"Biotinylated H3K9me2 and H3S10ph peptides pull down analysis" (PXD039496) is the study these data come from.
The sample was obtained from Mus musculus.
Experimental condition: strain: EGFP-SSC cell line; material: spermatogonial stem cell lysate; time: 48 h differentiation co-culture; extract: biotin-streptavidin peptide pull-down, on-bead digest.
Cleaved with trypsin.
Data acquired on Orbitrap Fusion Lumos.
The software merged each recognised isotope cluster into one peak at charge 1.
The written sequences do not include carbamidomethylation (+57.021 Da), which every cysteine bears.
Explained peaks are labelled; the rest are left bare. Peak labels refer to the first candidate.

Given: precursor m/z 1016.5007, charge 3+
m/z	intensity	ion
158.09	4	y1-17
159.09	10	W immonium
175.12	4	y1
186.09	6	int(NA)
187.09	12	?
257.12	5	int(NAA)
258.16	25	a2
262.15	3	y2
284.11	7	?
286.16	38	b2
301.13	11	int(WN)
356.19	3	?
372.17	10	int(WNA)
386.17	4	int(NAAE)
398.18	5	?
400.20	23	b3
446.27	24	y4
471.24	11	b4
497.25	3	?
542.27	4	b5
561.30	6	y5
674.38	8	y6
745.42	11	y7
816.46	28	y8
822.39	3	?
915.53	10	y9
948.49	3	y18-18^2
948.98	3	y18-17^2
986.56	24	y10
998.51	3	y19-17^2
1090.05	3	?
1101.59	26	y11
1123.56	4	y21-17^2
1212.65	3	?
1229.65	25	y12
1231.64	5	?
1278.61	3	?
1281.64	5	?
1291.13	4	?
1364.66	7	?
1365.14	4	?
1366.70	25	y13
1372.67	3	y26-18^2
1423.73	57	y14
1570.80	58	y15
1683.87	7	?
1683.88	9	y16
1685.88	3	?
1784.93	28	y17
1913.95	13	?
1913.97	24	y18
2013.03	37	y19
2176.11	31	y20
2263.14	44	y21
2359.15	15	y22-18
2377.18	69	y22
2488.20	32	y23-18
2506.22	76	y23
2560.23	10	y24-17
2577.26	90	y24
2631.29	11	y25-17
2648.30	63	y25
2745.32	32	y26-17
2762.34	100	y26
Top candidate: VWNAAENSYVETLFGHQDAVAALDALSR
How sure: very strong
Not ruled out: none found
Calculated monoisotopic mass: 3046.4785 Da
Bonds covered: 25 of 27
Species: Mus musculus
Neutral mass: 3046.480 Da
Order not shown by the fragments: V1-W2, A25-L26